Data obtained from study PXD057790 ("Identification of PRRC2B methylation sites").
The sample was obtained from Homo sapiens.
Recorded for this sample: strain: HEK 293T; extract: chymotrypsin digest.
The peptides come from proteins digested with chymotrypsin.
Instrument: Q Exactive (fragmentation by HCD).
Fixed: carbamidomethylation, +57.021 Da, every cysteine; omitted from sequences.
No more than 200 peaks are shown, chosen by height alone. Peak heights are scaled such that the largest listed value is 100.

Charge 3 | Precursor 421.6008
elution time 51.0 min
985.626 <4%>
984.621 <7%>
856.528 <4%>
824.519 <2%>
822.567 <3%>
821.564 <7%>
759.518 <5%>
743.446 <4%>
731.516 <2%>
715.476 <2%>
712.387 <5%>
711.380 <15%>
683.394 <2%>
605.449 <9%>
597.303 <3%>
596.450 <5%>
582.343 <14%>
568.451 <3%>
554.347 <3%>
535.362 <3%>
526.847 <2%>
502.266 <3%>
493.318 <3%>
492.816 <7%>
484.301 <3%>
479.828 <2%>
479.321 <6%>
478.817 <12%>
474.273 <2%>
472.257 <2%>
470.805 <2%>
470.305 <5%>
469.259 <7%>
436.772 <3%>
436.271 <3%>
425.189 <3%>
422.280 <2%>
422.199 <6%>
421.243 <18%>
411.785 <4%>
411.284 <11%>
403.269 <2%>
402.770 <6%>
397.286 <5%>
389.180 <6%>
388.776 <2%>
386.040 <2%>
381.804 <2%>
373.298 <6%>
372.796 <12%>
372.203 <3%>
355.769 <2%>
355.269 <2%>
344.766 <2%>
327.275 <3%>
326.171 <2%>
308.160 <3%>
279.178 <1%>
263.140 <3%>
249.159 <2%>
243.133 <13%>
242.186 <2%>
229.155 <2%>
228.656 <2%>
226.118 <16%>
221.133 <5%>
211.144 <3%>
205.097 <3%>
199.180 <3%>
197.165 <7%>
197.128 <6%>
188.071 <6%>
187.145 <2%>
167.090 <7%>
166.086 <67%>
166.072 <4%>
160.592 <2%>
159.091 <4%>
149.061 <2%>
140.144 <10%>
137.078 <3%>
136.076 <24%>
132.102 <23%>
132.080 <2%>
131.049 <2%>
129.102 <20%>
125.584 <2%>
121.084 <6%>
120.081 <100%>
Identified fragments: 166.086 y1, 242.186 b2, 596.450 b5, 821.564 b7, 411.284 b7^2, 984.621 b8, 492.816 b8^2, 402.770 b7-17^2, 484.301 b8-17^2, 568.451 a5, 211.144 internal LP, 226.118 internal PQ, 355.269 internal IKI, 389.180 internal PQY, 502.266 internal LPQY, 120.081 F immonium, 136.076 Y immonium, 121.084 F immonium+i, 137.078 Y immonium+i, 167.090 y1+i, 403.269 b7-17^2+i, 411.785 b7^2+i, 493.318 b8^2+i, 822.567 b7+i, 985.626 b8+i
Plausible peptides:
1. KIKILPQYIF 99%
Modifications: none
Formula: C64H103N13O13
Calculated monoisotopic mass: 1261.7798 Da
Mass error: +0.6 ppm
Matched intensity: 49%
Bonds covered: 5 of 9
Source protein: Eukaryotic translation initiation factor 5B (EIF5B, O60841)
Protein positions: 1093-1102
Organism: Homo sapiens
Neutral mass: 1261.781 Da
Specificity: one end was not made by the enzyme